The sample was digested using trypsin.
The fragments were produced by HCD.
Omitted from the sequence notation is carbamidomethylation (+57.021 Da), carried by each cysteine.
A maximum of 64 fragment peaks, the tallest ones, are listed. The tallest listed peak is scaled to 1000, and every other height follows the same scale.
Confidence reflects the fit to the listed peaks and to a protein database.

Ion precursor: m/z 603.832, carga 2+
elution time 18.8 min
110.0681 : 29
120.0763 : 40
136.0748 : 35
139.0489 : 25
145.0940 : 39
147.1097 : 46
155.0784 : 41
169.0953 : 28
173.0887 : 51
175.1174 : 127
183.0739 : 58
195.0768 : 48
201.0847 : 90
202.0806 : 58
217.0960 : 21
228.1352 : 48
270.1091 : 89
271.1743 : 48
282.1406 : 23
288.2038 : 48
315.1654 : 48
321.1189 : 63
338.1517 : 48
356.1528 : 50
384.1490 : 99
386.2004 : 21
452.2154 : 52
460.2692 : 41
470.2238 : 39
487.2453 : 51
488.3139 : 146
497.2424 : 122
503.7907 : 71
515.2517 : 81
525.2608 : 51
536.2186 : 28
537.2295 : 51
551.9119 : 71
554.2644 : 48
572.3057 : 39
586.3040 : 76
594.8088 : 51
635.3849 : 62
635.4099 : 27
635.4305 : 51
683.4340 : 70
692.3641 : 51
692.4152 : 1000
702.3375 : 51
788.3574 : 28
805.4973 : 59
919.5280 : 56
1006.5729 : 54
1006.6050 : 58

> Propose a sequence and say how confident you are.
EASNLGFSLLR (prob. 99%)

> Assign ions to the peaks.
173.0887 (a2+); 175.1174 (y1+); 183.0739 (b2-H2O+); 201.0847 (b2+); 202.0806 (SN internal); 228.1352 (NL internal); 270.1091 (b3-H2O+); 271.1743 (y2-NH3+); 288.2038 (y2+); 315.1654 (SNL internal); 384.1490 (b4-H2O+); 386.2004 (ASNL internal); 460.2692 (y8++); 488.3139 (y4+); 497.2424 (b5-H2O+); 503.7907 (y9++); 515.2517 (b5+); 554.2644 (b6-H2O+); 635.3849 (y5+); 692.4152 (y6+); 788.3574 (b8-H2O+); 805.4973 (y7+); 919.5280 (y8+); 1006.5729 (y9+)

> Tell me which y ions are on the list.
y1, y2, y4, y5, y6, y7, y8 and y9.

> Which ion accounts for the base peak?
The peak at m/z 692.4152 is the ion y6+, which here means the last 6 residues (GFSLLR), charge 1+.

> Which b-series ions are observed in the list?
b2 and b5.

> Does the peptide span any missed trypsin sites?
None.